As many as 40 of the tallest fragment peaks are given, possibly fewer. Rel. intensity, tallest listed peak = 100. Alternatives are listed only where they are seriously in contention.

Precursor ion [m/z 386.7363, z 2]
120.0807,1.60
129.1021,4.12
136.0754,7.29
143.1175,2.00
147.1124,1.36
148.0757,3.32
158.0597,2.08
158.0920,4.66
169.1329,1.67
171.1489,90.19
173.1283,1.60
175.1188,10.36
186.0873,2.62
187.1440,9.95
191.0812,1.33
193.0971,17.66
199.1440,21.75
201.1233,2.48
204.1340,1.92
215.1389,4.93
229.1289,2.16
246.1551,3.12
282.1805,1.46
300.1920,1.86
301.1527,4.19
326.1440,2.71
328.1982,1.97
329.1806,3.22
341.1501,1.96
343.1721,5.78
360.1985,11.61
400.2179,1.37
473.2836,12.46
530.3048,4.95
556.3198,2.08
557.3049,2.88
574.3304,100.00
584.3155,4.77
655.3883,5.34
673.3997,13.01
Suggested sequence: VVTLNAR
Estimated confidence: 99%
Not ruled out: nothing close
Molecular formula: C33H61N11O10 | Calculated mass: 771.4603 Da | Intensity explained: 83% | Bonds covered: 6 of 6 | Species: Homo sapiens | Order not shown by the fragments: none
Labelled peaks: 158.0920: y(1)-NH3; 171.1489: a(2); 173.1283: internal VT-CO; 175.1188: y(1); 186.0873: internal NA; 187.1440: internal TL-CO; 199.1440: b(2); 201.1233: internal VT; 215.1389: internal TL; 229.1289: y(2)-NH3; 246.1551: y(2); 282.1805: b(3)-H2O; 300.1920: b(3); 328.1982: y(6)-H2O^2+; 329.1806: internal TLN; 343.1721: y(3)-NH3; 360.1985: y(3); 400.2179: internal TLNA; 473.2836: y(4); 556.3198: y(5)-H2O; 557.3049: y(5)-NH3; 574.3304: y(5); 655.3883: y(6)-H2O; 673.3997: y(6)

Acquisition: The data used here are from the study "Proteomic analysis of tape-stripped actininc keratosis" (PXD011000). The material is from Homo sapiens. Recorded for this sample: material: tape-stripped skin stratum corneum; clinical group: actinic keratosis. The digest was prepared with trypsin. Spectra were recorded on Q Exactive using HCD fragmentation.